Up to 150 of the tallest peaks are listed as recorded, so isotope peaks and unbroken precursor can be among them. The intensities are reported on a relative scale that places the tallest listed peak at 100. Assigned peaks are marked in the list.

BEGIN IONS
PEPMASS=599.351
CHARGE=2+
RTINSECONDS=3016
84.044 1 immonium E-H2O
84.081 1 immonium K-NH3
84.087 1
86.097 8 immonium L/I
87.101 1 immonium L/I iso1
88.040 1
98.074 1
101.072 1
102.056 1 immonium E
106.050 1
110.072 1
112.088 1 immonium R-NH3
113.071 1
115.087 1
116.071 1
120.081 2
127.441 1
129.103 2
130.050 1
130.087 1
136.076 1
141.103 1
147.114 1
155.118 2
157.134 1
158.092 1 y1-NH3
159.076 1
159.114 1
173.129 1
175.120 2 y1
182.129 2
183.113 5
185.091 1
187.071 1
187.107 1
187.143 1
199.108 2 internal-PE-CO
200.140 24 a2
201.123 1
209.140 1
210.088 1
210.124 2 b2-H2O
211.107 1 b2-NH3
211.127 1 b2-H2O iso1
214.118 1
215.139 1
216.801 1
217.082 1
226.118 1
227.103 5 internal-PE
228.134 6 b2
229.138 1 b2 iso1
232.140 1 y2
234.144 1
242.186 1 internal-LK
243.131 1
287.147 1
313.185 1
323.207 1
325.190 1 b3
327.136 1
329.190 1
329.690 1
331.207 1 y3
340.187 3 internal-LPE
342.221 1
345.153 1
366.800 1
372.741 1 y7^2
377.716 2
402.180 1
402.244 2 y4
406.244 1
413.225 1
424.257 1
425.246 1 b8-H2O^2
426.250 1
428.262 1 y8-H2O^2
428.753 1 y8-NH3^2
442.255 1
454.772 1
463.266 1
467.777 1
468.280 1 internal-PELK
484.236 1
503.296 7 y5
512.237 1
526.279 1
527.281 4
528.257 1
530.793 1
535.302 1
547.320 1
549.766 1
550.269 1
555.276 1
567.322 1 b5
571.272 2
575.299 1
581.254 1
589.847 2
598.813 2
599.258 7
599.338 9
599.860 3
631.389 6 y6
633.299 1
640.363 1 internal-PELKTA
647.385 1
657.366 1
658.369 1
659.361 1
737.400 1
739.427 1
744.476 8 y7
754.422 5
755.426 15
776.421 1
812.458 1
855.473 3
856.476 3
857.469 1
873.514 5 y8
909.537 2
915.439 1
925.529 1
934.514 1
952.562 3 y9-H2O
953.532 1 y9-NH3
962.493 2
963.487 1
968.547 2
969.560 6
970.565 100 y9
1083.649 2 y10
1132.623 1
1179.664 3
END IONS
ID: NLPELKTAVGR
Match probability: 0.99
Chemical formula: C52H92N16O16 | Theoretical neutral mass: 1196.6877 Da | Explained intensity: 61% | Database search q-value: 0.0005 | Organism: Homo sapiens | Neutral mass: 1196.687 Da | Residues the ladder does not order: none
Likely also present: QVITPPTVGQR [z=2] - y6 657.366, y7 754.422, y8 855.473, y9 968.547

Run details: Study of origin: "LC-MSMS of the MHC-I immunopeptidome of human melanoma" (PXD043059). Sample from Homo sapiens. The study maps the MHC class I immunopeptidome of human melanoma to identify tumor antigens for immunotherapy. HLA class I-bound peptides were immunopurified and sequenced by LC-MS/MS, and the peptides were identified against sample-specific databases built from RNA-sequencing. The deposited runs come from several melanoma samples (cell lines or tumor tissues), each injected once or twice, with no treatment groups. Conditions of this sample: extract: MHC class I immunoprecipitated peptides. The analysis was done without digesting the sample with a protease. The experiment used orbitrap as its mass spectrometer.